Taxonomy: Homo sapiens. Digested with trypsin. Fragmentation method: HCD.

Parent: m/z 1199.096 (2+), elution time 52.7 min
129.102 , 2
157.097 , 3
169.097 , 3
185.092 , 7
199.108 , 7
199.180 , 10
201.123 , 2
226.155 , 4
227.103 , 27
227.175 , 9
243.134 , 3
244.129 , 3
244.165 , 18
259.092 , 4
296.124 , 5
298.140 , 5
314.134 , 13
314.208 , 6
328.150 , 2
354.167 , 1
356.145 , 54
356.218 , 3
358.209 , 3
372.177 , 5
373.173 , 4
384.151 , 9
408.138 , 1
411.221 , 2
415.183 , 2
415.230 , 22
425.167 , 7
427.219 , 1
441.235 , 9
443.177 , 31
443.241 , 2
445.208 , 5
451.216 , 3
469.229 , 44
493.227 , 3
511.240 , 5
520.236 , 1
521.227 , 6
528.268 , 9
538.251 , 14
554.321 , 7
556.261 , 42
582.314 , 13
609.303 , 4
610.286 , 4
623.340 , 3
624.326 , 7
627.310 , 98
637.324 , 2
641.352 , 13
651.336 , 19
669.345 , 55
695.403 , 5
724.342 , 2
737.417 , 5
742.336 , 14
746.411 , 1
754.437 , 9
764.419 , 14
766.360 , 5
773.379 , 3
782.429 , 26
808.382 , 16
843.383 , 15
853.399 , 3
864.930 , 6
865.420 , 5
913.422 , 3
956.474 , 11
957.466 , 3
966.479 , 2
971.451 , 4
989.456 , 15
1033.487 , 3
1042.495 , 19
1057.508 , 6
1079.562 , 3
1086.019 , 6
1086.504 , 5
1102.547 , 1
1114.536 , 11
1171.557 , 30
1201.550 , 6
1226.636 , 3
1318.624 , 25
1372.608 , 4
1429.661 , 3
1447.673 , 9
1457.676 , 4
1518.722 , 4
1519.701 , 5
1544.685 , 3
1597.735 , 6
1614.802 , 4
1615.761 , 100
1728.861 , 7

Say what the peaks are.
* 129.102 = y1-H2O
* 157.097 = int(SP-CO)
* 169.097 = int(PA)
* 185.092 = int(SP)
* 199.108 = int(PE-CO)
* 199.180 = a2
* 201.123 = int(IS)
* 226.155 = y2-H2O
* 227.103 = int(PE)
* 227.175 = b2
* 243.134 = int(EL)
* 244.165 = y2
* 259.092 = int(EE)
* 296.124 = int(SPE-H2O)
* 298.140 = int(PAQ[Deamidated])
* 314.134 = int(SPE)
* 314.208 = b3
* 354.167 = int(EEL-H2O)
* 356.145 = int(PEE)
* 358.209 = y3
* 372.177 = int(EEL)
* 384.151 = int(PDGN)
* 411.221 = int(ELPA)
* 415.230 = y4
* 427.219 = int(ISPE)
* 443.177 = int(SPEE)
* 445.208 = int(PAQ[Deamidated]F)
* 469.229 = int(PEEL)
* 609.303 = y6-H2O
* 610.286 = y6-NH3
* 627.310 = y6
* 637.324 = int(PEELPA)
* 641.352 = a6
* 651.336 = b6-H2O
* 669.345 = b6
* 724.342 = y14(2+)
* 742.336 = y7
* 754.437 = a7
* 764.419 = b7-H2O
* 782.429 = b7
* 808.382 = y16(2+)
* 843.383 = y8
* 864.930 = y17(2+)
* 956.474 = y9
* 1033.487 = y20-H2O(2+)
* 1042.495 = y20(2+)
* 1057.508 = y10
* 1079.562 = b10
* 1086.019 = y21(2+)
* 1114.536 = y11
* 1171.557 = y12
* 1226.636 = b11
* 1318.624 = y13
* 1429.661 = y14-H2O
* 1447.673 = y14
* 1518.722 = y15
* 1597.735 = y16-H2O
* 1615.761 = y16
* 1728.861 = y17

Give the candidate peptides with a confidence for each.
- LISPEELPAQ[Deamidated]FGGTLTDPDGNPK [0.99]